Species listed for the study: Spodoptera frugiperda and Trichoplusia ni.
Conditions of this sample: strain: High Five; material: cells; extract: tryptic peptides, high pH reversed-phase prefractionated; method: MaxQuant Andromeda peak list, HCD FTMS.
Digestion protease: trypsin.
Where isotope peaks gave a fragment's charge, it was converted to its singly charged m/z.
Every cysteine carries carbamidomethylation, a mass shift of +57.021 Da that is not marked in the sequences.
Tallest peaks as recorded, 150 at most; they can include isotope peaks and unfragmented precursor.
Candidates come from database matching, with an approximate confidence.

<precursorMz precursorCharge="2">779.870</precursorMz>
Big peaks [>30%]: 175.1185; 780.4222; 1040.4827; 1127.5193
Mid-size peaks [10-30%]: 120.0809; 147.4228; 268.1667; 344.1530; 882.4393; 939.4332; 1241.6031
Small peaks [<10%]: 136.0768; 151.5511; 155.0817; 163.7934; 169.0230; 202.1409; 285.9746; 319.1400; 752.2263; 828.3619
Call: FGNISTGGYGMGLER 0.90
Chemical formula: C67H103N19O22S
Bonds covered: 5 of 14
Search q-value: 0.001
Source protein: asparagine--tRNA ligase (LOC113502976, A0A7E5WIF4)
Protein positions: 427-441
Order taken from the database: F1-N3, G7-E14
Identified fragments:
mz,ion
120.0809,Imm-F
136.0768,Imm-Y
175.1185,y1
319.1400,b3
939.4332,y9
1040.4827,y10
1127.5193,y11